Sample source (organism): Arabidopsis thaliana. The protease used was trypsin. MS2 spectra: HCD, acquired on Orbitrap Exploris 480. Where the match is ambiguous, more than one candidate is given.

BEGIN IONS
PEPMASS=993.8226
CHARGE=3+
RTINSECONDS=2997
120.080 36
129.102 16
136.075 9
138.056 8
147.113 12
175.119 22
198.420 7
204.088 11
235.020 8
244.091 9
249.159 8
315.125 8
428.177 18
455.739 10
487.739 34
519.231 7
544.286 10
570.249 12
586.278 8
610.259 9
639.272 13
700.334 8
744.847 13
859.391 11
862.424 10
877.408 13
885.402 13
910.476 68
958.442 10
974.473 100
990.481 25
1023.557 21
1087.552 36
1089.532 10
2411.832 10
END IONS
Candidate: YISVGNEVQPSDQAASFVLPAM[+15.9949]QNIER 90%
Calculated mass: 2978.4444 Da
Precursor mass error: +0.5 ppm
Matched intensity: 71%
Cleavages seen: 7 of 26
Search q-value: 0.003
Precursor neutral mass: 2978.446 Da
Order not fixed by the main ion series: Y1-V8, S11-V18, A21-E26
Annotation:
m/z 120.080: imm. F
m/z 136.075: imm. Y
m/z 175.119: y1+
m/z 244.091: int. NE
m/z 249.159: a2+
m/z 428.177: int. QPSD
m/z 455.739: y8-CH4SO++
m/z 487.739: y8++
m/z 544.286: y9++
m/z 570.249: int. PSDQAA
m/z 862.424: b8+
m/z 877.408: y7+
m/z 910.476: y8-CH4SO+
m/z 974.473: y8+
m/z 990.481: b9+
m/z 1023.557: y9-CH4SO+
m/z 1087.552: b10+